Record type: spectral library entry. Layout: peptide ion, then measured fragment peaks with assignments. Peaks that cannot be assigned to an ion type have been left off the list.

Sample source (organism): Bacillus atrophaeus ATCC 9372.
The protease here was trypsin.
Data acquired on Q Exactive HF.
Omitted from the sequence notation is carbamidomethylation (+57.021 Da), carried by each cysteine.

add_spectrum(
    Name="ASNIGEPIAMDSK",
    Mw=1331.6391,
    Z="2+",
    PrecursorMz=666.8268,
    masses=[129.102, 131.081, 141.065, 147.112, 159.076, 183.149, 185.127, 200.139, 202.082, 211.143, 228.133, 234.144, 245.124, 255.108, 273.119, 282.179, 284.124, 285.153, 315.164, 349.170, 358.207, 386.202, 480.210, 528.248, 533.236, 551.248, 554.256, 555.239, 615.277, 664.333, 743.367, 761.385, 872.413, 890.424, 929.433, 947.447, 1060.534],
    heights=[7, 3, 3, 6, 9, 5, 2, 27, 9, 5, 9, 16, 5, 15, 48, 5, 3, 2, 3, 14, 27, 9, 16, 20, 3, 27, 4, 7, 3, 3, 4, 93, 5, 9, 4, 100, 12],
    assignment=["y1-18", "a2", "b2-18", "y1", "b2", "internal-PI-28", "internal-IA", "internal-NI-28", "internal-SN", "internal-PI", "internal-NI", "y2", "a3", "b3-18", "b3", "internal-PIA", "internal-GEP", "internal-NIG", "internal-SNI", "y3", "a4", "b4", "y4", "internal-PIAMD", "y5-18", "y5", "b6-18", "b6-17", "internal-PIAMDS", "y6", "y7-18", "y7", "y8-18", "y8", "y9-18", "y9", "y10"]
)
Confidence: 99%

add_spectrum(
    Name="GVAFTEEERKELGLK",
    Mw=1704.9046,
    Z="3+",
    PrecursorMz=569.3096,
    masses=[120.081, 129.102, 130.086, 147.112, 157.097, 191.117, 219.112, 228.134, 231.096, 260.197, 317.217, 320.161, 430.303, 486.792, 493.597, 551.318, 563.639, 615.834, 657.358, 657.849, 666.360, 730.885, 739.894, 766.404, 775.413, 972.571, 1101.613, 1230.656, 1331.701],
    heights=[16, 98, 5, 10, 38, 14, 4, 11, 2, 3, 6, 3, 10, 2, 2, 4, 3, 11, 4, 4, 44, 5, 40, 10, 100, 2, 3, 3, 4],
    assignment=["imm. F", "a2", "y1-17", "y1", "b2", "internal-AF-28", "internal-AF", "b3", "internal-TE", "y2", "y3", "internal-AFT", "y4", "y8^2+", "y12^3+", "y9^2+", "p-17^3+", "y10^2+", "y11-18^2+", "y11-17^2+", "y11^2+", "y12-18^2+", "y12^2+", "y13-18^2+", "y13^2+", "y8", "y9", "y10", "y11"]
)
Confidence: 99%

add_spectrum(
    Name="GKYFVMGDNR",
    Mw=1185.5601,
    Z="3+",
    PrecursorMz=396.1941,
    masses=[84.081, 104.053, 120.081, 136.076, 175.119, 272.134, 289.161, 331.175, 461.209, 496.253, 592.247],
    heights=[63, 54, 72, 51, 67, 30, 100, 18, 93, 17, 41],
    assignment=["imm. K-17", "imm. M", "imm. F", "imm. Y", "y1", "y2-17", "y2", "b3-18", "y4", "b4", "y5"]
)
Confidence: 99%

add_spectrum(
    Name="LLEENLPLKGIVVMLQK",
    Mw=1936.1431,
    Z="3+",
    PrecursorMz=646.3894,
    masses=[147.112, 183.149, 199.180, 211.144, 215.140, 227.175, 242.149, 243.135, 244.093, 257.161, 258.146, 275.172, 339.241, 355.123, 373.135, 388.253, 486.220, 508.323, 519.293, 599.308, 608.411, 613.385, 618.368, 669.935, 670.437, 717.430, 726.953, 782.468, 791.473, 830.518, 846.998, 855.994, 887.534, 912.533, 1015.630, 1225.769],
    heights=[14, 7, 100, 5, 11, 33, 5, 10, 8, 10, 16, 11, 12, 19, 18, 13, 10, 6, 20, 6, 6, 18, 8, 6, 7, 15, 8, 5, 17, 5, 13, 58, 18, 18, 11, 42],
    assignment=["y1", "internal-LP-28", "a2", "internal-LP", "internal-LE-28", "b2", "internal-LQ", "internal-LE", "internal-EN", "y2-18", "y2-17", "y2", "internal-PLK", "internal-EEN-18", "internal-EEN", "y3", "internal-LEEN", "y9^2+", "y4", "b5", "internal-PLKGIV", "y11^2+", "y5", "y12^2+", "y12^2+ isotope", "y6", "y13^2+", "y14-18^2+", "y14^2+", "y7", "y15-18^2+", "y15^2+", "y8", "y16^2+", "y9", "y11"]
)
Confidence: 99%